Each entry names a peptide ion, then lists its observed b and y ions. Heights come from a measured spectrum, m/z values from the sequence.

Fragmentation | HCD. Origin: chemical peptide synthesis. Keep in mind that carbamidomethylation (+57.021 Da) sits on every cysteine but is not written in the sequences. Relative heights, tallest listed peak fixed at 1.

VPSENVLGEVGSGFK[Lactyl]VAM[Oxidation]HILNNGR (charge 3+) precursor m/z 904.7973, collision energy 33
{"mz": 175.119, "int": 0.258} (y1);{"mz": 197.128, "int": 0.349} (b2);{"mz": 232.140, "int": 0.179} (y2);{"mz": 284.160, "int": 0.138} (b3);{"mz": 346.183, "int": 0.160} (y3);{"mz": 412.230, "int": 0.170} (y7^2);{"mz": 413.203, "int": 0.162} (b4);{"mz": 460.226, "int": 0.520} (y4)
{"mz": 521.267, "int": 0.093} (y9^2);{"mz": 527.246, "int": 0.938} (b5);{"mz": 570.801, "int": 0.069} (y10^2);{"mz": 573.310, "int": 1.000} (y5);{"mz": 626.314, "int": 0.528} (b6);{"mz": 670.859, "int": 0.100} (y11^2);{"mz": 686.394, "int": 0.505} (y6);{"mz": 739.398, "int": 0.196} (b7)
{"mz": 744.393, "int": 0.128} (y12^2);{"mz": 772.904, "int": 0.083} (y13^2);{"mz": 796.420, "int": 0.072} (b8);{"mz": 816.420, "int": 0.180} (y14^2);{"mz": 823.453, "int": 0.725} (y7);{"mz": 844.930, "int": 0.359} (y15^2);{"mz": 894.465, "int": 0.316} (y16^2);{"mz": 925.463, "int": 0.257} (b9)
{"mz": 958.986, "int": 0.190} (y17^2);{"mz": 970.489, "int": 0.309} (y8);{"mz": 987.497, "int": 0.734} (y18^2);{"mz": 1024.531, "int": 0.150} (b10);{"mz": 1041.526, "int": 0.742} (y9);{"mz": 1044.039, "int": 0.621} (y19^2);{"mz": 1093.573, "int": 0.099} (y20^2);{"mz": 1140.594, "int": 0.350} (y10)
{"mz": 1150.594, "int": 0.113} (y21^2);{"mz": 1215.116, "int": 0.063} (y22^2);{"mz": 1225.606, "int": 0.071} (b13);{"mz": 1258.632, "int": 0.121} (y23^2);{"mz": 1340.710, "int": 0.212} (y11);{"mz": 1688.854, "int": 0.113} (y15)

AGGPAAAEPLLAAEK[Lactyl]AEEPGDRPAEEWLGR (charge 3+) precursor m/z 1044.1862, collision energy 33
{"mz": 129.066, "int": 0.035} (b2);{"mz": 175.119, "int": 0.116} (y1);{"mz": 283.140, "int": 0.159} (b4);{"mz": 354.177, "int": 0.231} (b5);{"mz": 425.214, "int": 0.230} (b6);{"mz": 496.251, "int": 0.089} (b7);{"mz": 531.304, "int": 0.039} (y4);{"mz": 557.294, "int": 0.096} (y9^2)
{"mz": 625.294, "int": 0.077} (b8);{"mz": 660.346, "int": 0.067} (y5);{"mz": 691.844, "int": 0.119} (y12^2);{"mz": 710.378, "int": 0.039} (b15^2);{"mz": 956.463, "int": 0.075} (y16^2);{"mz": 957.479, "int": 0.200} (y8);{"mz": 1056.503, "int": 0.102} (y18^2);{"mz": 1092.022, "int": 0.101} (y19^2)
{"mz": 1113.580, "int": 0.126} (y9);{"mz": 1148.564, "int": 0.048} (y20^2);{"mz": 1171.585, "int": 0.126} (b24^2);{"mz": 1253.632, "int": 1.000} (y22^2);{"mz": 1318.154, "int": 0.317} (y23^2);{"mz": 1353.672, "int": 0.442} (y24^2);{"mz": 1382.681, "int": 0.074} (y12);{"mz": 1389.191, "int": 0.111} (y25^2)
{"mz": 1424.709, "int": 0.057} (y26^2)

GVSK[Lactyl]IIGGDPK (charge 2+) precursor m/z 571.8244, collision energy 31
{"mz": 147.113, "int": 0.094} (y1);{"mz": 157.097, "int": 0.283} (b2);{"mz": 244.129, "int": 0.040} (b3);{"mz": 244.166, "int": 1.000} (y2);{"mz": 359.193, "int": 0.017} (y3);{"mz": 416.214, "int": 0.054} (y4);{"mz": 444.245, "int": 0.067} (b4);{"mz": 450.263, "int": 0.019} (y8^2)
{"mz": 473.235, "int": 0.318} (y5);{"mz": 493.779, "int": 0.032} (y9^2);{"mz": 557.329, "int": 0.081} (b5);{"mz": 586.320, "int": 0.433} (y6);{"mz": 670.413, "int": 0.013} (b6);{"mz": 699.404, "int": 0.363} (y7);{"mz": 727.435, "int": 0.006} (b7);{"mz": 784.456, "int": 0.004} (b8)
{"mz": 899.520, "int": 0.067} (y8);{"mz": 986.552, "int": 0.192} (y9);{"mz": 996.536, "int": 0.003} (b10)

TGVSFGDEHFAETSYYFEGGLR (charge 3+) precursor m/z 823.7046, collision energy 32
{"mz": 159.076, "int": 1.000} (b2);{"mz": 175.119, "int": 0.183} (y1);{"mz": 258.145, "int": 0.269} (b3);{"mz": 266.148, "int": 0.123} (y5^2);{"mz": 345.177, "int": 0.388} (b4);{"mz": 345.224, "int": 0.054} (y3);{"mz": 402.246, "int": 0.323} (y4);{"mz": 492.245, "int": 0.037} (b5)
{"mz": 531.289, "int": 0.320} (y5);{"mz": 539.235, "int": 0.064} (b10^2);{"mz": 546.261, "int": 0.086} (y9^2);{"mz": 549.267, "int": 0.053} (b6);{"mz": 678.357, "int": 0.462} (y6);{"mz": 814.847, "int": 0.089} (b15^2);{"mz": 838.889, "int": 0.084} (y14^2);{"mz": 841.420, "int": 0.482} (y7)
{"mz": 989.434, "int": 0.038} (y17^2);{"mz": 1004.484, "int": 0.293} (y8);{"mz": 1034.434, "int": 0.014} (b18^2);{"mz": 1062.969, "int": 0.142} (y18^2);{"mz": 1091.455, "int": 0.034} (b20^2);{"mz": 1091.516, "int": 0.259} (y9);{"mz": 1106.484, "int": 0.181} (y19^2);{"mz": 1148.501, "int": 0.029} (b11)
{"mz": 1184.529, "int": 0.161} (y21^2);{"mz": 1192.563, "int": 0.282} (y10);{"mz": 1321.606, "int": 0.129} (y11);{"mz": 1392.643, "int": 0.087} (y12);{"mz": 1539.711, "int": 0.127} (y13);{"mz": 1628.686, "int": 0.022} (b15);{"mz": 1676.770, "int": 0.068} (y14)

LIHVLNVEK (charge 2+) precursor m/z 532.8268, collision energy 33
{"mz": 147.113, "int": 0.459} (y1);{"mz": 227.175, "int": 0.074} (b2);{"mz": 245.137, "int": 0.046} (y4^2);{"mz": 276.155, "int": 0.169} (y2);{"mz": 364.234, "int": 0.279} (b3);{"mz": 375.224, "int": 0.045} (y3);{"mz": 419.743, "int": 1.000} (y7^2);{"mz": 463.303, "int": 0.102} (b4)
{"mz": 476.285, "int": 0.070} (y8^2);{"mz": 489.267, "int": 0.066} (y4);{"mz": 576.387, "int": 0.035} (b5);{"mz": 602.351, "int": 0.323} (y5);{"mz": 690.430, "int": 0.097} (b6);{"mz": 701.419, "int": 0.352} (y6);{"mz": 838.478, "int": 0.366} (y7)

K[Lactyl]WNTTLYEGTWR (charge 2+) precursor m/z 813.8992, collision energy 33
{"mz": 175.119, "int": 0.174} (y1);{"mz": 361.198, "int": 0.059} (y2);{"mz": 387.203, "int": 0.318} (b2);{"mz": 462.246, "int": 0.018} (y3);{"mz": 501.246, "int": 0.145} (b3);{"mz": 519.267, "int": 0.281} (y4);{"mz": 602.293, "int": 0.028} (b4);{"mz": 648.310, "int": 0.134} (y5)
{"mz": 811.373, "int": 0.377} (y6);{"mz": 924.457, "int": 0.331} (y7);{"mz": 1025.505, "int": 0.384} (y8);{"mz": 1108.531, "int": 0.031} (b8);{"mz": 1126.553, "int": 0.375} (y9);{"mz": 1240.596, "int": 1.000} (y10);{"mz": 1426.675, "int": 0.187} (y11)

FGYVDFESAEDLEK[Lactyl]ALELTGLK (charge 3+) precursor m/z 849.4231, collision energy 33
{"mz": 147.113, "int": 0.655} (y1);{"mz": 205.097, "int": 0.094} (b2);{"mz": 260.197, "int": 0.108} (y2);{"mz": 317.218, "int": 0.472} (y3);{"mz": 368.160, "int": 0.243} (b3);{"mz": 418.266, "int": 0.586} (y4);{"mz": 531.350, "int": 0.387} (y5);{"mz": 582.256, "int": 0.203} (b5)
{"mz": 660.393, "int": 0.811} (y6);{"mz": 773.477, "int": 0.911} (y7);{"mz": 844.514, "int": 1.000} (y8);{"mz": 858.367, "int": 0.206} (b7);{"mz": 1016.436, "int": 0.100} (b9);{"mz": 1044.630, "int": 0.853} (y9);{"mz": 1173.672, "int": 0.280} (y10);{"mz": 1260.505, "int": 0.157} (b11)
{"mz": 1502.632, "int": 0.140} (b13)